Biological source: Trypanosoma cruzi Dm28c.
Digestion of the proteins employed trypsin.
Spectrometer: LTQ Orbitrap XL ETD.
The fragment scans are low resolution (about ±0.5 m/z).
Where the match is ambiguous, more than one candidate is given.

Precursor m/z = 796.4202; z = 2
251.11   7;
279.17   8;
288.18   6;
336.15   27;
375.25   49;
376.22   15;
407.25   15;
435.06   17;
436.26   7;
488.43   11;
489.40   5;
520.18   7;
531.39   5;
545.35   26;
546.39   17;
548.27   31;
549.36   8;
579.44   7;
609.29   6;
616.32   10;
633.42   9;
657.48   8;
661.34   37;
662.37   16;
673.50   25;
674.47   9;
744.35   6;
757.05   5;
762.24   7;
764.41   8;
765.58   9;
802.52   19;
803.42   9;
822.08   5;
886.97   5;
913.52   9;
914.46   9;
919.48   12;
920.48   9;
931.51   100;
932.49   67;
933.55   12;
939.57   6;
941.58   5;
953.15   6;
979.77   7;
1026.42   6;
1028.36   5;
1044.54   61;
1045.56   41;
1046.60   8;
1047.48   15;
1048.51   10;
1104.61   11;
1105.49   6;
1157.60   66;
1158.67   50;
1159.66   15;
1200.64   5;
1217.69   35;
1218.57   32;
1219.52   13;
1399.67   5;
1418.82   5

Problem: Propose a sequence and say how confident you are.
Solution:
1. DYGVLIEEQGISLR	confident, 99%

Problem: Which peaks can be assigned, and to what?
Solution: 251.11 a2+; 279.17 b2+; 288.18 y2+; 336.15 b3+; 375.25 y3+; 376.22 y3+ isotope; 407.25 a4+; 435.06 b4+; 488.43 y4+; 520.18 a5+; 545.35 y5+; 548.27 b5+; 549.36 b5+ isotope; 579.44 y10++; 633.42 a6+; 657.48 y12++; 661.34 b6+; 662.37 b6+ isotope; 673.50 y6+; 674.47 y6+ isotope; 802.52 y7+; 803.42 y7+ isotope; 913.52 y8-H2O+; 914.46 y8-NH3+; 919.48 b8+; 920.48 b8+ isotope; 931.51 y8+; 932.49 y8+ isotope; 1044.54 y9+; 1045.56 y9+ isotope; 1047.48 b9+; 1048.51 b9+ isotope; 1104.61 b10+; 1105.49 b10+ isotope; 1157.60 y10+; 1158.67 y10+ isotope; 1200.64 b11-NH3+; 1217.69 b11+; 1218.57 b11+ isotope; 1399.67 b13-H2O+